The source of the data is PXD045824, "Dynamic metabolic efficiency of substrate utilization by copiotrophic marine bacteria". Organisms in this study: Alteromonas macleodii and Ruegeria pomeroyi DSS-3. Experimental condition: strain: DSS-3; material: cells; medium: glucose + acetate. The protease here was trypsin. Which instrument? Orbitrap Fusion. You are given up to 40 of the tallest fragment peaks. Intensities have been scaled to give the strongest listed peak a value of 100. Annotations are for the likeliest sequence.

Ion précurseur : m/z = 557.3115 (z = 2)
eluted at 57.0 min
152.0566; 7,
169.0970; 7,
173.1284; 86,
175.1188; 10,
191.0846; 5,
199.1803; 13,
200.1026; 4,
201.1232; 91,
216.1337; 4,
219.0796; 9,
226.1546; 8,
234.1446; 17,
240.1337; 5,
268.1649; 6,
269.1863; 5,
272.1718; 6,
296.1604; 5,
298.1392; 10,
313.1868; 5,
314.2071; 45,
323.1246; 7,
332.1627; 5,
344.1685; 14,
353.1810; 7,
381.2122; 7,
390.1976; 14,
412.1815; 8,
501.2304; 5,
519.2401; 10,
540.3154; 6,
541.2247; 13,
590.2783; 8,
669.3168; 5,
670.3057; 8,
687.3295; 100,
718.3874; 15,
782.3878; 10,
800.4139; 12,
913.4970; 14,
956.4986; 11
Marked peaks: 390.1976 (y3 +NEK), 519.2401 (y4 +E), 590.2783 (y5 +A), 687.3295 (y6 +P), 344.1685 (y6^2+), 800.4139 (y7 +I), 913.4970 (y8 +L), 201.1232 (b2 +TV), 314.2071 (b3 +L), 501.2304 (y4-H2O), 669.3168 (y6-H2O), 670.3057 (y6-NH3), 173.1284 (a2), 169.0970 (PA internal), 298.1392 (PAE internal), 412.1815 (PAEN internal), 541.2247 (PAENE internal)
Best candidate: TVLIPAENEK
Confidence in the match: 0.99
Precursor mass error: +0.6 ppm; Cleavages seen: 6 of 9; From protein: Lon protease (lon, Q5LQ83); Residues: 730-739; Protein's organism: Ruegeria pomeroyi; Measured neutral mass: 1112.608 Da